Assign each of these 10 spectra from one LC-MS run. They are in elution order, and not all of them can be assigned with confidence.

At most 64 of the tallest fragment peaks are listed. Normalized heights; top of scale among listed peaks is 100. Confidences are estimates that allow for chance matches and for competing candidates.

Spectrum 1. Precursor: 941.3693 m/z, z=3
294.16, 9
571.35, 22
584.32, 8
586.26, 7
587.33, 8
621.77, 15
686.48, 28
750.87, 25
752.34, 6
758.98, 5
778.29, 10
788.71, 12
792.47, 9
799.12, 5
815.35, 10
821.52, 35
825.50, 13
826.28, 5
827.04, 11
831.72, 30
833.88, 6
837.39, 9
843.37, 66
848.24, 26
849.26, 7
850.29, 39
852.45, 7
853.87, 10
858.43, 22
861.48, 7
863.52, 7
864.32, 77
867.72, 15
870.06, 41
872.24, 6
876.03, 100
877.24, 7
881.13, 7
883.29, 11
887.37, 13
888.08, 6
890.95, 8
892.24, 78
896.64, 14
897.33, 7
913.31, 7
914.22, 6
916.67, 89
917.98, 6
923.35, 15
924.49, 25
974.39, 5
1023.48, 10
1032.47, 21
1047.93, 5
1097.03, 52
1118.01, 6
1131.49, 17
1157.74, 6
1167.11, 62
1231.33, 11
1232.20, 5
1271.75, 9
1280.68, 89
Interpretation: (tmt)-K(tmt)PAQEETEETS(ph)S(ph)QES(ph)AEED (confidence 0.85); alternatively (tmt)-K(tmt)PAQEETEET(ph)S(ph)SQES(ph)AEED (confidence 0.10); alternatively (tmt)-K(tmt)PAQEETEET(ph)SS(ph)QES(ph)AEED (confidence 0.05)
Elemental formula: C99[13C]8H173N24[15N]2O56P3
Cleavages seen: 9 of 18
Taxon: Homo sapiens
Neutral mass: 2821.086 Da
Order not fixed by the main ion series: P2-E6, T10-S12, S15-E17, E18-D19
Labelled peaks (first sequence):
294.16, 9 b1++
571.35, 22 b6++
584.32, 8 ?
586.26, 7 ?
587.33, 8 b1+
621.77, 15 b7++
686.48, 28 b8++
750.87, 25 b9++
752.34, 6 ?
758.98, 5 ?
778.29, 10 ?
788.71, 12 ?
792.47, 9 b10-H2O++
799.12, 5 ?
815.35, 10 ?
821.52, 35 ?
825.50, 13 ?
826.28, 5 ?
827.04, 11 ?
831.72, 30 ?
833.88, 6 ?
837.39, 9 ?
843.37, 66 ?
848.24, 26 ?
849.26, 7 ?
850.29, 39 ?
852.45, 7 ?
853.87, 10 ?
858.43, 22 ?
861.48, 7 ?
863.52, 7 ?
864.32, 77 ?
867.72, 15 ?
870.06, 41 ?
872.24, 6 ?
876.03, 100 b11-H2O++
877.24, 7 ?
881.13, 7 ?
883.29, 11 ?
887.37, 13 y7+
888.08, 6 ?
890.95, 8 ?
892.24, 78 ?
896.64, 14 ?
897.33, 7 ?
913.31, 7 ?
914.22, 6 ?
916.67, 89 ?
917.98, 6 ?
923.35, 15 ?
924.49, 25 ?
974.39, 5 ?
1023.48, 10 b13-H2O++
1032.47, 21 b13++
1047.93, 5 b14-H3PO4++
1097.03, 52 b14++
1118.01, 6 ?
1131.49, 17 b15-H3PO4++
1157.74, 6 ?
1167.11, 62 b16-H3PO4++
1231.33, 11 ?
1232.20, 5 ?
1271.75, 9 b17-H2O++
1280.68, 89 b17++

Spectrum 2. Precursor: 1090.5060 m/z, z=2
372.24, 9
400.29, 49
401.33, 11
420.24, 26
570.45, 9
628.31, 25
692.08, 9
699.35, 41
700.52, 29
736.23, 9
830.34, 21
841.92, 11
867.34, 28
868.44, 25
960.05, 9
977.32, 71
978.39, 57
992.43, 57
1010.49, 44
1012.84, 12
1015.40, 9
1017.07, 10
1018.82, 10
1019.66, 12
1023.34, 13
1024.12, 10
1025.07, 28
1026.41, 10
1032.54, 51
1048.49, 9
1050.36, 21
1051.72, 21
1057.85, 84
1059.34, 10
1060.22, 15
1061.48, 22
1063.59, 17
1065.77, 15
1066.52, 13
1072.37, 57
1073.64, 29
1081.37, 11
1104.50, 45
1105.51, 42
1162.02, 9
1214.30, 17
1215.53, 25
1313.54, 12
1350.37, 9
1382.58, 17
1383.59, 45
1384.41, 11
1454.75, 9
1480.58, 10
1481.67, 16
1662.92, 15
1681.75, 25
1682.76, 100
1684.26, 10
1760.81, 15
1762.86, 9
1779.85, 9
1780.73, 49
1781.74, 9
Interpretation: (tmt)-AVPMAPAPAS(ph)PGSSNDSSAR isolated at M+1 (confidence 0.85); alternatively (tmt)-AVPMAPAPASPGS(ph)SNDSSAR isolated at M+1 (confidence 0.05)
Elemental formula: C84[13C]4H145N25[15N]O34PS
Cleavages seen: 10 of 19
Taxon: Homo sapiens
Neutral mass: 2178.997 Da (M+1 peak)
Order not fixed by the main ion series: A1-V2, A9-S10, P11-S13, S14-D16, S17-R20
Labelled peaks (first sequence):
372.24, 9 a2+
400.29, 49 b2+
401.33, 11 b2+ 13C
420.24, 26 y4+
570.45, 9 ?
628.31, 25 b4+
692.08, 9 y15-H3PO4++ or y14++
699.35, 41 b5+
700.52, 29 ?
736.23, 9 y7+
830.34, 21 ?
841.92, 11 ?
867.34, 28 b7+
868.44, 25 ?
960.05, 9 ?
977.32, 71 y10+
978.39, 57 y10+ 13C
992.43, 57 ?
1010.49, 44 ?
1012.84, 12 ?
1015.40, 9 ?
1017.07, 10 ?
1018.82, 10 ?
1019.66, 12 ?
1023.34, 13 ?
1024.12, 10 ?
1025.07, 28 ?
1026.41, 10 ?
1032.54, 51 ?
1048.49, 9 ?
1050.36, 21 ?
1051.72, 21 ?
1057.85, 84 ?
1059.34, 10 ?
1060.22, 15 ?
1061.48, 22 ?
1063.59, 17 ?
1065.77, 15 ?
1066.52, 13 ?
1072.37, 57 ?
1073.64, 29 ?
1081.37, 11 ?
1104.50, 45 b10-H3PO4+
1105.51, 42 ?
1162.02, 9 ?
1214.30, 17 ?
1215.53, 25 y12+
1313.54, 12 ?
1350.37, 9 ?
1382.58, 17 y15-H3PO4+
1383.59, 45 y14+
1384.41, 11 y14+ 13C
1454.75, 9 ?
1480.58, 10 y15+
1481.67, 16 ?
1662.92, 15 ?
1681.75, 25 y18-H3PO4+
1682.76, 100 y17+
1684.26, 10 ?
1760.81, 15 ?
1762.86, 9 ?
1779.85, 9 y18+
1780.73, 49 y19-H3PO4+
1781.74, 9 y19-H3PO4+ 13C

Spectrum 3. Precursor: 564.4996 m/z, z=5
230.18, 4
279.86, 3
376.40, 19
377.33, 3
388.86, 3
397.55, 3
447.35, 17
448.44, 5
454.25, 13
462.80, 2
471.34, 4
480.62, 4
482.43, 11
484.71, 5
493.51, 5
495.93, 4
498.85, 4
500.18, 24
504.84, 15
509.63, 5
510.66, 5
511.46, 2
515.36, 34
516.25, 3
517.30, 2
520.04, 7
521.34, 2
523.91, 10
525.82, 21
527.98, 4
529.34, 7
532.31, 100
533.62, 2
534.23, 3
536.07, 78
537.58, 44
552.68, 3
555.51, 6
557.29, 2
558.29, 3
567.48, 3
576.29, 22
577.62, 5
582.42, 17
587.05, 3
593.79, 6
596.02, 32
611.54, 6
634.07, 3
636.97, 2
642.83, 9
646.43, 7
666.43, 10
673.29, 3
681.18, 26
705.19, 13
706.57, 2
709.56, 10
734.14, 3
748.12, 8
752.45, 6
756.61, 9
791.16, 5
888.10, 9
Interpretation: (tmt)-EMEDK(tmt)VTS(ph)PEK(tmt)AEEAK(tmt) isolated at M+1 (confidence 0.90)
Elemental formula: C107[13C]16H206N23[15N]4O42PS
Cleavages seen: 5 of 15
Taxon: Homo sapiens
Neutral mass: 2817.462 Da (M+1 peak)
Order not fixed by the main ion series: E1-V6, T7-S8, P9-E13
Labelled peaks:
230.18, 4 ?
279.86, 3 ?
376.40, 19 y1+
377.33, 3 y1+ 13C
388.86, 3 ?
397.55, 3 ?
447.35, 17 y2+
448.44, 5 y2+ 13C
454.25, 13 y8+++
462.80, 2 ?
471.34, 4 ?
480.62, 4 ?
482.43, 11 ?
484.71, 5 ?
493.51, 5 ?
495.93, 4 ?
498.85, 4 ?
500.18, 24 ?
504.84, 15 ?
509.63, 5 ?
510.66, 5 ?
511.46, 2 ?
515.36, 34 ?
516.25, 3 ?
517.30, 2 ?
520.04, 7 ?
521.34, 2 ?
523.91, 10 ?
525.82, 21 ?
527.98, 4 ?
529.34, 7 ?
532.31, 100 ?
533.62, 2 ?
534.23, 3 ?
536.07, 78 ?
537.58, 44 ?
552.68, 3 ?
555.51, 6 ?
557.29, 2 ?
558.29, 3 ?
567.48, 3 ?
576.29, 22 y3+
577.62, 5 ?
582.42, 17 ?
587.05, 3 ?
593.79, 6 ?
596.02, 32 b6++
611.54, 6 ?
634.07, 3 ?
636.97, 2 ?
642.83, 9 ?
646.43, 7 ?
666.43, 10 ?
673.29, 3 ?
681.18, 26 ?
705.19, 13 y4+ or b12+++
706.57, 2 ?
709.56, 10 ?
734.14, 3 ?
748.12, 8 b13+++
752.45, 6 ?
756.61, 9 ?
791.16, 5 ?
888.10, 9 ?

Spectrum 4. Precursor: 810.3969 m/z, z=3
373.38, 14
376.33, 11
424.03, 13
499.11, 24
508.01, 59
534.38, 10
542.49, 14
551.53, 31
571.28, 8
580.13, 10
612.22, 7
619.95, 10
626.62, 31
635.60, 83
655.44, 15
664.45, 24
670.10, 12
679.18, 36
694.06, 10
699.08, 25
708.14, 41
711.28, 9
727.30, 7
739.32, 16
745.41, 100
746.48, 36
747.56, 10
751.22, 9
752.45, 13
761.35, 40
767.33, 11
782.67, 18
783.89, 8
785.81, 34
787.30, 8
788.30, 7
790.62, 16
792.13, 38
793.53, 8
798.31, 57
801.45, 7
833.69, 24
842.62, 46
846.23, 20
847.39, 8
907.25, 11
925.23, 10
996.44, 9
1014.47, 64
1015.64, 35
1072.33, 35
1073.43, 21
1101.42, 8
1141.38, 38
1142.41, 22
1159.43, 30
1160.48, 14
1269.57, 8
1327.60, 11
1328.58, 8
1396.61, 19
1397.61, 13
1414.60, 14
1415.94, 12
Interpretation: (tmt)-S(ph)PDASSAFSPASPATPNGTK(tmt) isolated at M+1 (confidence 0.65); alternatively (tmt)-SPDAS(ph)SAFSPASPATPNGTK(tmt) isolated at M+1 (confidence 0.25); alternatively (tmt)-SPDASS(ph)AFSPASPATPNGTK(tmt) isolated at M+1 (confidence 0.05)
Taxon: Homo sapiens
Neutral mass: 2428.169 Da (M+1 peak)
Labelled peaks (first sequence):
373.38, 14 y5++
376.33, 11 y1+
424.03, 13 ?
499.11, 24 ?
508.01, 59 ?
534.38, 10 y3+
542.49, 14 ?
551.53, 31 ?
571.28, 8 ?
580.13, 10 b9++ or b10-H3PO4++
612.22, 7 ?
619.95, 10 ?
626.62, 31 ?
635.60, 83 y11++
655.44, 15 b11-H2O++
664.45, 24 b11++
670.10, 12 ?
679.18, 36 y12++
694.06, 10 ?
699.08, 25 ?
708.14, 41 b12++
711.28, 9 ?
727.30, 7 y5-H2O+
739.32, 16 ?
745.41, 100 y5+
746.48, 36 y5+ 13C
747.56, 10 ?
751.22, 9 ?
752.45, 13 y13++
761.35, 40 ?
767.33, 11 b5+
782.67, 18 ?
783.89, 8 ?
785.81, 34 ?
787.30, 8 ?
788.30, 7 ?
790.62, 16 ?
792.13, 38 b14++
793.53, 8 b15-H3PO4++
798.31, 57 ?
801.45, 7 ?
833.69, 24 ?
842.62, 46 b15++
846.23, 20 ?
847.39, 8 ?
907.25, 11 b7-H2O+
925.23, 10 b7+
996.44, 9 y8-H2O+
1014.47, 64 y8+
1015.64, 35 y8+ 13C
1072.33, 35 b8+
1073.43, 21 b8+ 13C
1101.42, 8 y9+
1141.38, 38 b9-H2O+
1142.41, 22 b9-H2O+ 13C
1159.43, 30 b9+
1160.48, 14 b9+ 13C
1269.57, 8 y11+
1327.60, 11 b11+
1328.58, 8 b11+ 13C
1396.61, 19 ?
1397.61, 13 ?
1414.60, 14 b12+
1415.94, 12 ?

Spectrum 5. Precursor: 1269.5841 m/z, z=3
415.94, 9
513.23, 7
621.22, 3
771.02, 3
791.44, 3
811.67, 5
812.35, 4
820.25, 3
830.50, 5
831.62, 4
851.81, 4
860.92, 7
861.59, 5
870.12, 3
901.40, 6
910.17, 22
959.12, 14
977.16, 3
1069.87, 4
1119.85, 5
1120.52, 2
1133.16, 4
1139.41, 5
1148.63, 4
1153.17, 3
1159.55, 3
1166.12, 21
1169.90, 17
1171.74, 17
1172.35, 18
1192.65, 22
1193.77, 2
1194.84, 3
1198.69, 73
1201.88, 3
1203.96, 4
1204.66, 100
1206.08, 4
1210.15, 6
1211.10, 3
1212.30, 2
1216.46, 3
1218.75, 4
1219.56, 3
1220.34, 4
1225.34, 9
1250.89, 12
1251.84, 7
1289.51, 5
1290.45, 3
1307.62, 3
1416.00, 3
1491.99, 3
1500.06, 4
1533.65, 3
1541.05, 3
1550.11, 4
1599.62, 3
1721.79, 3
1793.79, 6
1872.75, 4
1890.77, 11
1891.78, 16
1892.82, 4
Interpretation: no confident match
Neutral mass: 3805.730 Da

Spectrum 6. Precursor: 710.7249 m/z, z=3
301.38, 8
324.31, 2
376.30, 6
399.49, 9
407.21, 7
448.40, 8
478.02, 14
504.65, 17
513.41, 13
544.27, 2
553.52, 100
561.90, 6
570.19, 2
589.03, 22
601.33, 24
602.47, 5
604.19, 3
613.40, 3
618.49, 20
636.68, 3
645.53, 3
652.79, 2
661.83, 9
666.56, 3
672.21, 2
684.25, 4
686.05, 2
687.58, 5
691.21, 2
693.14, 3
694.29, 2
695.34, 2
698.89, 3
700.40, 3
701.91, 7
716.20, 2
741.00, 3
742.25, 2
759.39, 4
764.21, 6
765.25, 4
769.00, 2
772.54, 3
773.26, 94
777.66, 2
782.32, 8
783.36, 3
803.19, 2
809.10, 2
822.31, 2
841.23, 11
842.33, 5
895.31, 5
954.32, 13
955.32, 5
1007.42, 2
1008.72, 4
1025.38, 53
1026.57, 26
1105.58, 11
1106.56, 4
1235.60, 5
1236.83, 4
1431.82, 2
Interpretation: (tmt)-PQDGDVIAPLIT(ph)PQK(tmt) (confidence 0.99)
Elemental formula: C87[13C]8H159N20[15N]2O30P
Cleavages seen: 10 of 14
Taxon: Homo sapiens
Neutral mass: 2129.153 Da
Order not fixed by the main ion series: P1-D3, G4-D5, P13-Q14
Labelled peaks:
301.38, 8 y3++
324.31, 2 ?
376.30, 6 y1+
399.49, 9 y5-H3PO4++
407.21, 7 ?
448.40, 8 y5++
478.02, 14 b7++
504.65, 17 ?
513.41, 13 b8++
544.27, 2 ?
553.52, 100 y7++
561.90, 6 b9++
570.19, 2 b3+
589.03, 22 y8++
601.33, 24 y3+
602.47, 5 y3+ 13C
604.19, 3 ?
613.40, 3 ?
618.49, 20 b10++
636.68, 3 ?
645.53, 3 y9++
652.79, 2 ?
661.83, 9 ?
666.56, 3 ?
672.21, 2 ?
684.25, 4 y4-H3PO4+
686.05, 2 ?
687.58, 5 ?
691.21, 2 ?
693.14, 3 ?
694.29, 2 ?
695.34, 2 ?
698.89, 3 ?
700.40, 3 ?
701.91, 7 ?
716.20, 2 ?
741.00, 3 ?
742.25, 2 b5+
759.39, 4 ?
764.21, 6 ?
765.25, 4 ?
769.00, 2 ?
772.54, 3 ?
773.26, 94 ?
777.66, 2 ?
782.32, 8 y4+
783.36, 3 y4+ 13C
803.19, 2 ?
809.10, 2 ?
822.31, 2 ?
841.23, 11 b6+
842.33, 5 b6+ 13C
895.31, 5 y5+
954.32, 13 b7+
955.32, 5 b7+ 13C
1007.42, 2 ?
1008.72, 4 ?
1025.38, 53 b8+
1026.57, 26 b8+ 13C
1105.58, 11 y7+
1106.56, 4 y7+ 13C
1235.60, 5 b10+
1236.83, 4 ?
1431.82, 2 b12-H3PO4+

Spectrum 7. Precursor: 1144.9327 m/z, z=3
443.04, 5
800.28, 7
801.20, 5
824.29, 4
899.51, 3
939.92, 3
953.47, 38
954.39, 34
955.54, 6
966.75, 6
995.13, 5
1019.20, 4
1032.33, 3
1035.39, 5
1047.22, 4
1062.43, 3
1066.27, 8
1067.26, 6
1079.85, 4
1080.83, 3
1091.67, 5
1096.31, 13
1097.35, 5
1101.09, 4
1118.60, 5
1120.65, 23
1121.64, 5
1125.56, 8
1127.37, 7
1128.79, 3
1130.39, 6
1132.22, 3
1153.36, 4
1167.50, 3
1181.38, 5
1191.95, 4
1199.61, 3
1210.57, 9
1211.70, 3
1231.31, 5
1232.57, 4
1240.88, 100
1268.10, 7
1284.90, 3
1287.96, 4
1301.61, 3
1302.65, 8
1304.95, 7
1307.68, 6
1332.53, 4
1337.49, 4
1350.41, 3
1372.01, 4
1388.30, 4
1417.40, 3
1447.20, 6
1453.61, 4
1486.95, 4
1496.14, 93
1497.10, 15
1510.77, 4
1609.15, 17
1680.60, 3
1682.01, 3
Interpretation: (tmt)-ALPLEAEPPPGPPS(ph)PSVTTEGQAVK(tmt)PEPT isolated at M+1 (confidence 0.60); alternatively (tmt)-ALPLEAEPPPGPPSPS(ph)VTTEGQAVK(tmt)PEPT isolated at M+1 (confidence 0.15); alternatively anything else (confidence 0.25)
Neutral mass: 3431.776 Da (M+1 peak)
Labelled peaks (first sequence):
443.04, 5 y4+
800.28, 7 y5+
801.20, 5 ?
824.29, 4 ?
899.51, 3 y6+
939.92, 3 ?
953.47, 38 b7+
954.39, 34 ?
955.54, 6 ?
966.75, 6 ?
995.13, 5 ?
1019.20, 4 ?
1032.33, 3 ?
1035.39, 5 ?
1047.22, 4 ?
1062.43, 3 ?
1066.27, 8 ?
1067.26, 6 ?
1079.85, 4 ?
1080.83, 3 ?
1091.67, 5 ?
1096.31, 13 ?
1097.35, 5 ?
1101.09, 4 ?
1118.60, 5 b21-H3PO4++
1120.65, 23 ?
1121.64, 5 ?
1125.56, 8 ?
1127.37, 7 ?
1128.79, 3 ?
1130.39, 6 ?
1132.22, 3 ?
1153.36, 4 ?
1167.50, 3 b21++
1181.38, 5 ?
1191.95, 4 ?
1199.61, 3 ?
1210.57, 9 ?
1211.70, 3 ?
1231.31, 5 ?
1232.57, 4 ?
1240.88, 100 ?
1268.10, 7 ?
1284.90, 3 ?
1287.96, 4 ?
1301.61, 3 b11+
1302.65, 8 ?
1304.95, 7 ?
1307.68, 6 ?
1332.53, 4 ?
1337.49, 4 ?
1350.41, 3 ?
1372.01, 4 ?
1388.30, 4 ?
1417.40, 3 ?
1447.20, 6 ?
1453.61, 4 ?
1486.95, 4 ?
1496.14, 93 ?
1497.10, 15 ?
1510.77, 4 ?
1609.15, 17 ?
1680.60, 3 ?
1682.01, 3 ?

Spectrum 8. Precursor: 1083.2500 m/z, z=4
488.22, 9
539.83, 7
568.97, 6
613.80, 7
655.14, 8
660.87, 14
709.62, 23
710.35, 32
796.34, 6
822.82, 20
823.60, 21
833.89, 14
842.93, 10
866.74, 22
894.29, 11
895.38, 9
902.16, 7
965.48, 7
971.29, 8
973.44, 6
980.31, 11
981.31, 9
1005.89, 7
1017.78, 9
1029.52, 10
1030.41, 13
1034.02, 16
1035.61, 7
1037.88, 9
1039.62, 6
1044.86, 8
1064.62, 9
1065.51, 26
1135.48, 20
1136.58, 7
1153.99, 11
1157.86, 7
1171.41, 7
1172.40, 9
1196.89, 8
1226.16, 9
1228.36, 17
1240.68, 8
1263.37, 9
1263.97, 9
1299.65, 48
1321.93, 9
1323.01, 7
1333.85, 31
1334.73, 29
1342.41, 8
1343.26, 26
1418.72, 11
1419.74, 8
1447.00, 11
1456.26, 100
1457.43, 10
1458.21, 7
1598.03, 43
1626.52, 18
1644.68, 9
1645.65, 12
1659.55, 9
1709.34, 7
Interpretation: (tmt)-QSHFPETLGPPSASS(ph)PESPVLAASPEPWGPSPAAS(ph)PESR isolated at M+2 (confidence 0.35); alternatively (tmt)-QSHFPETLGPPSASSPES(ph)PVLAASPEPWGPSPAAS(ph)PESR isolated at M+2 (confidence 0.20); alternatively (tmt)-QSHFPETLGPPSAS(ph)SPESPVLAASPEPWGPSPAAS(ph)PESR isolated at M+2 (confidence 0.10); alternatively (tmt)-QSHFPETLGPPSASSPESPVLAAS(ph)PEPWGPSPAAS(ph)PESR isolated at M+2 (confidence 0.10); alternatively anything else (confidence 0.25)
Neutral mass: 4328.971 Da (M+2 peak)
Labelled peaks (first sequence):
488.22, 9 y4+
539.83, 7 y10++
568.97, 6 ?
613.80, 7 b9++
655.14, 8 y5+
660.87, 14 y13-H3PO4++
709.62, 23 ?
710.35, 32 ?
796.34, 6 y8-H3PO4+
822.82, 20 y15++
823.60, 21 ?
833.89, 14 ?
842.93, 10 ?
866.74, 22 ?
894.29, 11 y8+
895.38, 9 ?
902.16, 7 y17++
965.48, 7 b16++
971.29, 8 ?
973.44, 6 ?
980.31, 11 ?
981.31, 9 ?
1005.89, 7 ?
1017.78, 9 ?
1029.52, 10 ?
1030.41, 13 b17++
1034.02, 16 ?
1035.61, 7 ?
1037.88, 9 ?
1039.62, 6 b7-NH3+
1044.86, 8 ?
1064.62, 9 ?
1065.51, 26 ?
1135.48, 20 y11+
1136.58, 7 y11+ 13C
1153.99, 11 ?
1157.86, 7 ?
1171.41, 7 b20++
1172.40, 9 ?
1196.89, 8 ?
1226.16, 9 ?
1228.36, 17 b21++
1240.68, 8 ?
1263.37, 9 ?
1263.97, 9 b22++
1299.65, 48 ?
1321.93, 9 ?
1323.01, 7 ?
1333.85, 31 b24-H2O++
1334.73, 29 ?
1342.41, 8 b25-H3PO4++ or b24++
1343.26, 26 ?
1418.72, 11 y13+
1419.74, 8 y13+ 13C
1447.00, 11 ?
1456.26, 100 ?
1457.43, 10 ?
1458.21, 7 ?
1598.03, 43 ?
1626.52, 18 ?
1644.68, 9 y15+
1645.65, 12 ?
1659.55, 9 ?
1709.34, 7 ?

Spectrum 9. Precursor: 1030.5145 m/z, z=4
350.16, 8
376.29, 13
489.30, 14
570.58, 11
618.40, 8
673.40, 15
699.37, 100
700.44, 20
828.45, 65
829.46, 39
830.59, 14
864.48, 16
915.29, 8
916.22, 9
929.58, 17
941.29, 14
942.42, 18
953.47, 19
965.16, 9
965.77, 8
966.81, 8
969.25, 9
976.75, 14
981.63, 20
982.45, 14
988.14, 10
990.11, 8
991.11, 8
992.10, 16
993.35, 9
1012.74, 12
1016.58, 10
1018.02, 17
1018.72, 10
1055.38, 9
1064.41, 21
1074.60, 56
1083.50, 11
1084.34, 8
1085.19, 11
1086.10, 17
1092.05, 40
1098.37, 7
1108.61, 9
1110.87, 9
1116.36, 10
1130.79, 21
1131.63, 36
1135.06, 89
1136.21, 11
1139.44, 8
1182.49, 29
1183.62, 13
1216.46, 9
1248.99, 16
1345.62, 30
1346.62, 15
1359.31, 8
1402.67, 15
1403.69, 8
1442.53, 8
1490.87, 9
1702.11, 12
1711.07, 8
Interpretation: (tmt)-YYPTAEEVYGPEVETIVQEEDT(ph)QPLTEPIIK(tmt) (confidence 0.45); alternatively (tmt)-YYPTAEEVYGPEVET(ph)IVQEEDTQPLTEPIIK(tmt) (confidence 0.40)
Taxon: Homo sapiens
Neutral mass: 4118.029 Da
Labelled peaks (first sequence):
350.16, 8 y4++
376.29, 13 y1+
489.30, 14 y2+
570.58, 11 y8++
618.40, 8 ?
673.40, 15 b9++
699.37, 100 y4+
700.44, 20 y4+ 13C
828.45, 65 y5+
829.46, 39 y5+ 13C
830.59, 14 ?
864.48, 16 b13++
915.29, 8 ?
916.22, 9 ?
929.58, 17 y6+
941.29, 14 ?
942.42, 18 ?
953.47, 19 ?
965.16, 9 ?
965.77, 8 ?
966.81, 8 ?
969.25, 9 ?
976.75, 14 ?
981.63, 20 ?
982.45, 14 ?
988.14, 10 ?
990.11, 8 ?
991.11, 8 ?
992.10, 16 ?
993.35, 9 ?
1012.74, 12 ?
1016.58, 10 ?
1018.02, 17 ?
1018.72, 10 ?
1055.38, 9 ?
1064.41, 21 ?
1074.60, 56 ?
1083.50, 11 b7+
1084.34, 8 b7+ 13C
1085.19, 11 ?
1086.10, 17 ?
1092.05, 40 ?
1098.37, 7 ?
1108.61, 9 ?
1110.87, 9 ?
1116.36, 10 ?
1130.79, 21 ?
1131.63, 36 ?
1135.06, 89 ?
1136.21, 11 ?
1139.44, 8 ?
1182.49, 29 b8+
1183.62, 13 b8+ 13C
1216.46, 9 ?
1248.99, 16 ?
1345.62, 30 b9+
1346.62, 15 b9+ 13C
1359.31, 8 y21++
1402.67, 15 b10+
1403.69, 8 b10+ 13C
1442.53, 8 ?
1490.87, 9 b23++
1702.11, 12 ?
1711.07, 8 b27++

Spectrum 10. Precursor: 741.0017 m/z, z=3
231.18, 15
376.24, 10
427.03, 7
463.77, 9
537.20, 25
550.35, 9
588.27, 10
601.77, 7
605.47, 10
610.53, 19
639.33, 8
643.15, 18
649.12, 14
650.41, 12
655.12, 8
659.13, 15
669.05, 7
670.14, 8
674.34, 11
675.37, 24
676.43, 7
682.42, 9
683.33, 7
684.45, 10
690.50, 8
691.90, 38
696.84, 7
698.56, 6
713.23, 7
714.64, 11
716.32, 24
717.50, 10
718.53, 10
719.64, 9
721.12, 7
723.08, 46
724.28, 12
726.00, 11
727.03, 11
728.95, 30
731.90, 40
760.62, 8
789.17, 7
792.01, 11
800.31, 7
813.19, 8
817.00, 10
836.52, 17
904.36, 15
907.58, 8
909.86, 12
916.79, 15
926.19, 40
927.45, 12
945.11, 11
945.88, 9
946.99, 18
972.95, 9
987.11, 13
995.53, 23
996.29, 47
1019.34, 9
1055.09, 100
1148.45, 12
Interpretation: (tmt)-DFS(ph)PGLFEDPSVAFATPD (confidence 0.90)
Elemental formula: C96[13C]4H143N19[15N]O35P
Cleavages seen: 8 of 17
Taxon: Homo sapiens
Neutral mass: 2219.983 Da
Cleavage: one end was not made by the enzyme
Order not fixed by the main ion series: D1-G5, P10-A13, A15-T16, P17-D18
Labelled peaks:
231.18, 15 y2+
376.24, 10 ?
427.03, 7 ?
463.77, 9 ?
537.20, 25 ?
550.35, 9 y5+
588.27, 10 ?
601.77, 7 b8++
605.47, 10 ?
610.53, 19 b9-H3PO4++
639.33, 8 ?
643.15, 18 ?
649.12, 14 ?
650.41, 12 b9-H2O++
655.12, 8 ?
659.13, 15 b3+ or b9++
669.05, 7 ?
670.14, 8 ?
674.34, 11 ?
675.37, 24 ?
676.43, 7 ?
682.42, 9 ?
683.33, 7 ?
684.45, 10 ?
690.50, 8 ?
691.90, 38 ?
696.84, 7 ?
698.56, 6 ?
713.23, 7 ?
714.64, 11 ?
716.32, 24 ?
717.50, 10 ?
718.53, 10 ?
719.64, 9 ?
721.12, 7 ?
723.08, 46 ?
724.28, 12 ?
726.00, 11 ?
727.03, 11 ?
728.95, 30 ?
731.90, 40 ?
760.62, 8 ?
789.17, 7 y8-H2O+
792.01, 11 b12-H2O++
800.31, 7 ?
813.19, 8 b5+
817.00, 10 ?
836.52, 17 b13++
904.36, 15 y9+
907.58, 8 ?
909.86, 12 b14++
916.79, 15 ?
926.19, 40 b6+
927.45, 12 ?
945.11, 11 ?
945.88, 9 ?
946.99, 18 b16-H3PO4++
972.95, 9 ?
987.11, 13 b16-H2O++
995.53, 23 b17-H3PO4++
996.29, 47 b16++
1019.34, 9 y10+
1055.09, 100 ?
1148.45, 12 y11+

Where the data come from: The sample is from Homo sapiens. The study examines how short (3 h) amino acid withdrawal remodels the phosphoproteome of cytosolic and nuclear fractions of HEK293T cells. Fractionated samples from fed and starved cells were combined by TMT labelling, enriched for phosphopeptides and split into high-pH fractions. Nuclear/cytosolic fractionation; LysC/trypsin digestion, TMT labelling and pooling, Fe-NTA phosphopeptide enrichment, high-pH reversed-phase fractionation (6 fractions); nanoLC on Accucore150 C18, Orbitrap Fusion Lumos, SPS-MS3 TMT. Conditions of this sample: strain: HEK293T; material: cells; extract: phosphopeptide enrichment (Fe-NTA); fraction: 5. Proteins were subjected to digestion with trypsin. Measured on Orbitrap Fusion Lumos (CID). The fragment scans are low resolution (about ±0.5 m/z).